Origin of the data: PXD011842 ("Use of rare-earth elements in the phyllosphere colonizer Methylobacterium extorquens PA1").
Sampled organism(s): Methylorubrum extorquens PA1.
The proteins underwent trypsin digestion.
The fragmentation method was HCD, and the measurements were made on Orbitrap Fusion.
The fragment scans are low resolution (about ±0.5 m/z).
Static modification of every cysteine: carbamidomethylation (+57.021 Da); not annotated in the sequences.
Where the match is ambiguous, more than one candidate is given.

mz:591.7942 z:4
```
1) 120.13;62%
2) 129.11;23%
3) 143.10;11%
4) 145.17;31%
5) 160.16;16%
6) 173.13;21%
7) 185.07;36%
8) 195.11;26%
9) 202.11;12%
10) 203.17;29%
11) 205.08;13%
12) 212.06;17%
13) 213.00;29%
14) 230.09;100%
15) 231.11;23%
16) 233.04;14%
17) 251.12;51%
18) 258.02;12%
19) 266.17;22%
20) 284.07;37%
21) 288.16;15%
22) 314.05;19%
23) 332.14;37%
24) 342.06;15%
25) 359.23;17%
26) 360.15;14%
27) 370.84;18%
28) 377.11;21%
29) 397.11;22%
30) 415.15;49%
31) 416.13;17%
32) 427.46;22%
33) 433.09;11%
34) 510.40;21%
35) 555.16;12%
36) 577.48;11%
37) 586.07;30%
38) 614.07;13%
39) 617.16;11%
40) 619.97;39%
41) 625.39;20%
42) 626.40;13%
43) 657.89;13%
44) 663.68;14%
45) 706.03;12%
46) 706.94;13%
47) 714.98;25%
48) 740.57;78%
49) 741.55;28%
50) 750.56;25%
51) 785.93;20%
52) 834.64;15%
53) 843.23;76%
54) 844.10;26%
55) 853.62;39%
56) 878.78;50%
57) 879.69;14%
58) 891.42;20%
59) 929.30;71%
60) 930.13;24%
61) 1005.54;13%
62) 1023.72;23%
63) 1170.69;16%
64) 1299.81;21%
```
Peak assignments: y2 +HK at 284.07, y4 +IL at 510.40, y5 +D at 625.39, y6 +D at 740.57, y6 2+ at 370.84, y7 +I at 853.62, y7 2+ at 427.46, y9 +GL at 1023.72, y10 +F at 1170.69, y10 2+ at 586.07, y11 +E at 1299.81, y14 2+ +AAK at 785.93, y15 2+ +D at 843.23, y16 2+ +A at 878.78, y17 2+ +T at 929.30, y17 3+ at 619.97, y18 3+ +M at 663.68, b2 +DN at 230.09, b3 +F at 377.11, b3-H2O at 359.23, a2 at 202.11, F immonium at 120.13, y6 iso1 at 741.55
Leading candidate: DNFMTADAAKEFGLIDDILHK (confident, 99%)
PTMs: none
Mass error: +0.4 ppm
Stretches of unproven order: D1-N2, A8-K10, G13-L14, H20-K21